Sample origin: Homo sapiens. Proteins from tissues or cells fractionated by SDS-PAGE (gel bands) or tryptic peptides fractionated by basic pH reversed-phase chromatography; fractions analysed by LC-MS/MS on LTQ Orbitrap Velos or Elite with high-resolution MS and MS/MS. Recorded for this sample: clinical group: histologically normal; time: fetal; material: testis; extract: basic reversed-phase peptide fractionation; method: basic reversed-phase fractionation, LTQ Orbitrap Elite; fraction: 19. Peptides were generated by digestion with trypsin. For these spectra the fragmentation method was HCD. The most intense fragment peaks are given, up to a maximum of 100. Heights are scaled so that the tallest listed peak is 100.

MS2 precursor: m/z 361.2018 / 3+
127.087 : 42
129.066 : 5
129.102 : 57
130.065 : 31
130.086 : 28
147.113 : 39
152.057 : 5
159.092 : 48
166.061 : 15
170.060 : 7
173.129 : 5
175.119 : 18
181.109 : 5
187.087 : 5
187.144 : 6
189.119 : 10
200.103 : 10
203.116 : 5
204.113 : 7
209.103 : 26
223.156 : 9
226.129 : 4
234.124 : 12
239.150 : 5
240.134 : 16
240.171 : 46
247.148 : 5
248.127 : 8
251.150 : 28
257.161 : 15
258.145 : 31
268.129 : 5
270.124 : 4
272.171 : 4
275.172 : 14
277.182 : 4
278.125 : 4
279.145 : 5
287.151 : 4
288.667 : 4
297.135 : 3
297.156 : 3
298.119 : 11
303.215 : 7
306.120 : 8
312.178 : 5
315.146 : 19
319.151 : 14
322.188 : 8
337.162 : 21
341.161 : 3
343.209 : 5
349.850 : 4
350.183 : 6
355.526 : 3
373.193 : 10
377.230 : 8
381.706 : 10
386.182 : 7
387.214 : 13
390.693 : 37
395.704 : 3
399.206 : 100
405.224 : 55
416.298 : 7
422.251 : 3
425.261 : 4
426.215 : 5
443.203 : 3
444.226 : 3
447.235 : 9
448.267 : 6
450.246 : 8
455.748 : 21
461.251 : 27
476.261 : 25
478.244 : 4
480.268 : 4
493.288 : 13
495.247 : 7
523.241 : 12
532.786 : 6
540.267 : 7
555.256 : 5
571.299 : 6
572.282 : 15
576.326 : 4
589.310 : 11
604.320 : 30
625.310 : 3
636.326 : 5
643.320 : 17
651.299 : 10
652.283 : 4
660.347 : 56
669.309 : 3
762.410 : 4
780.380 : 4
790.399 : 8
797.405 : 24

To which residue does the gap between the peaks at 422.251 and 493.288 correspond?
The residue matching the gap of 71.037 is alanine (A), residue mass 71.037.

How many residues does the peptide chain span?
It contains 8 residues.

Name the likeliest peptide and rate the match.
[+43.0058]-KIHAQWQK
Confidence: 0.99
Also possible: none found

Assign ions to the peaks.
* 147.113 = y_1
* 275.172 = y_2
* 461.251 = y_3
* 589.310 = y_4
* 660.347 = y_5
* 797.405 = y_6
* 399.206 = y_6^2
* 455.748 = y_7^2
* 422.251 = b_3
* 493.288 = b_4
* 247.148 = b_4^2
* 129.102 = y_1-18
* 130.086 = y_1-17
* 257.161 = y_2-18
* 258.145 = y_2-17
* 444.226 = y_3-17
* 571.299 = y_4-18
* 572.282 = y_4-17
* 643.320 = y_5-17
* 780.380 = y_6-17
* 390.693 = y_6-17^2
* 447.235 = y_7-17^2
* 405.224 = b_3-17
* 203.116 = b_3-17^2
* 476.261 = b_4-17
* 604.320 = b_5-17
* 790.399 = b_6-17
* 395.704 = b_6-17^2
* 355.526 = parent-17^3
* 181.109 = internal HA-28
* 200.103 = internal AQ
* 209.103 = internal HA
* 223.156 = internal IH-28
* 251.150 = internal IH
* 287.151 = internal QW-28
* 315.146 = internal QW
* 322.188 = internal IHA
* 337.162 = internal HAQ
* 386.182 = internal AQW
* 443.203 = internal QWQ
* 450.246 = internal IHAQ
* 523.241 = internal HAQW
* 159.092 = Imm-W

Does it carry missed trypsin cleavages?
1 missed: after K1.

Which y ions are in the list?
y1, y2, y3, y4, y5, y6 and y7.